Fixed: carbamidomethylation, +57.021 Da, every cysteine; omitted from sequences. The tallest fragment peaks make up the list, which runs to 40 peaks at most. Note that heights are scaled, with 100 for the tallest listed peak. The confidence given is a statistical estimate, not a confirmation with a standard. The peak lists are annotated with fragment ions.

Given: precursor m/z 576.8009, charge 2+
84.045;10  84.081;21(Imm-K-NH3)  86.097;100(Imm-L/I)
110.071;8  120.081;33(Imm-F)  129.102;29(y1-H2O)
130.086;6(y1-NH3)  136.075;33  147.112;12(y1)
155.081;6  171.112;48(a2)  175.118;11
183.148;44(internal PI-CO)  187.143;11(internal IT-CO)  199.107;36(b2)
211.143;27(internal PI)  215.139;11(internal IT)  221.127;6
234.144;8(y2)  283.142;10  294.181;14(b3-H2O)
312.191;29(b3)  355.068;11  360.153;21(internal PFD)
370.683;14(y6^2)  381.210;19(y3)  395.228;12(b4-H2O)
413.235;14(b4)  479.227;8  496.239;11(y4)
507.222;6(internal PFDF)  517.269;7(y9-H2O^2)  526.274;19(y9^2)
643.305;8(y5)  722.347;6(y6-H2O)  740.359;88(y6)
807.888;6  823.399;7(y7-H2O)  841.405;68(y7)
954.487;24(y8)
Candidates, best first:
1. TPITPFDFSK	99%
Modified residues: none
Calculated mass: 1151.5863 Da
Matched intensity: 87%
Bonds covered: 9 of 9

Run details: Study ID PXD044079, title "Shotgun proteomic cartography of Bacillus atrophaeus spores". The specimen is from Bacillus atrophaeus ATCC 9372. The protease used was trypsin. Acquisition instrument: Q Exactive HF.